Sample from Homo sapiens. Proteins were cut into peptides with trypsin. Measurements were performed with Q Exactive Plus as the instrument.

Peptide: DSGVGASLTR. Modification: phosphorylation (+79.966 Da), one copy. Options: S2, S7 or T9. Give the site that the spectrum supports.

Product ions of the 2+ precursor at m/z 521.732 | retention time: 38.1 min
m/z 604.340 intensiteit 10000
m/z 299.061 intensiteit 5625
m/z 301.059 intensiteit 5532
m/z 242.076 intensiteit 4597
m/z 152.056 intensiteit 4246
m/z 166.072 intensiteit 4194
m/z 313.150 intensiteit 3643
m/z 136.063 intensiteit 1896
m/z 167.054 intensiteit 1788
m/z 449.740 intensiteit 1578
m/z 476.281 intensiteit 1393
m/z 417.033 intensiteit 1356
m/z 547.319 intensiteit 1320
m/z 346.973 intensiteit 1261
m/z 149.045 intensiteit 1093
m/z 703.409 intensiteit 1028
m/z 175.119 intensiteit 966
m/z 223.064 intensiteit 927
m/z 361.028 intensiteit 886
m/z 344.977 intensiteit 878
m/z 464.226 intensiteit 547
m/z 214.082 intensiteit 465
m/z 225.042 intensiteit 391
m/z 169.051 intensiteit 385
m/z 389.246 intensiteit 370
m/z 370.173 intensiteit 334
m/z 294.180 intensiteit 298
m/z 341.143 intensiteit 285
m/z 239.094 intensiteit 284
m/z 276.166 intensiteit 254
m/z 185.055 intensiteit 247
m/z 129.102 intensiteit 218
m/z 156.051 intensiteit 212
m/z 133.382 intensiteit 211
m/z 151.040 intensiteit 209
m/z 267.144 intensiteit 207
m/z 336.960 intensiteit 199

It is on S2, making the peptide DS[+79.9663]GVGASLTR. The signal assigned to y(4) at 476.281, y(5) at 547.319 and y(6) at 604.340 is compatible with S2 and not with S7. The ion evidence from y(4) at 476.281, y(5) at 547.319 and y(6) at 604.340 matches a modified S2 and not a modification on T9.

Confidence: 99%
Peaks accounted for: 175.119 (y(1)); 185.055 (b(2)-H3PO4); 242.076 (b(3)-H3PO4); 276.166 (y(2)); 341.143 (b(4)-H3PO4); 389.246 (y(3)); 476.281 (y(4)); 547.319 (y(5)); 604.340 (y(6)); 703.409 (y(7))